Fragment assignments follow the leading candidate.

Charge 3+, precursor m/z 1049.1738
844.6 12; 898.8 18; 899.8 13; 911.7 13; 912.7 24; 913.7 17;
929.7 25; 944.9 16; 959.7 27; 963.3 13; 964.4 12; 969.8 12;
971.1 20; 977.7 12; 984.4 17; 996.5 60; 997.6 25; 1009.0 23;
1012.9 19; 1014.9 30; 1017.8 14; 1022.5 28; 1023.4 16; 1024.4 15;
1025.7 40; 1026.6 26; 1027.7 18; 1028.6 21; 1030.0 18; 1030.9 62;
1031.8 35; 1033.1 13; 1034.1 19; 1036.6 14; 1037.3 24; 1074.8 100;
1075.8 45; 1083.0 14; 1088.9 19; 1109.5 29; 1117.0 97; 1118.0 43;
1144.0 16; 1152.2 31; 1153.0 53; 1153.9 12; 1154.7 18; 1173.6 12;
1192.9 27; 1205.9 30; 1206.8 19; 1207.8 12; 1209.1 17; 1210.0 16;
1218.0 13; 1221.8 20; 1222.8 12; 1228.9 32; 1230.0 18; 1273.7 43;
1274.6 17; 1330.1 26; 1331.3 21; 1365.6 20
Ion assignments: 977.7 y8, 1074.8 y9, 1205.9 y10, 1109.5 y21^2+, 929.7 b9, 1228.9 b12, 1218.0 b25^2+, 959.7 y18^2+ or y8-18, 1075.8 y9 13C, 1206.8 y10 13C, 1230.0 b12 13C
Shortlist:
1. EGPENIAAFIGEPLM(+15.99)AAGGVMPPPATYWDK (prob. 0.30)
2. EGPENIAAFIGEPLMAAGGVM(+15.99)PPPATYWDK (prob. 0.30)
3. other (prob. 0.40)
Measured neutral mass: 3144.500 Da

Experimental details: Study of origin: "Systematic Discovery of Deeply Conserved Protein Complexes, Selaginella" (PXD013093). The sample derives from Selaginella moellendorffii. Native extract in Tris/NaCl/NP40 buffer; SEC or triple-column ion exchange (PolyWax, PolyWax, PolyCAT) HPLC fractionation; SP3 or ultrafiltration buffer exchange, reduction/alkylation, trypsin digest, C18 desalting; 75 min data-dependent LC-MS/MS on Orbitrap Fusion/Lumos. Sample conditions: run type: fraction series; material: green tissue; extract: native protein extract, size exclusion chromatography; fraction: SEC fraction 20. The proteins were cleaved with trypsin. MS/MS acquired on Orbitrap Fusion Lumos. Fragments were measured at unit resolution, so match them within 0.5 m/z.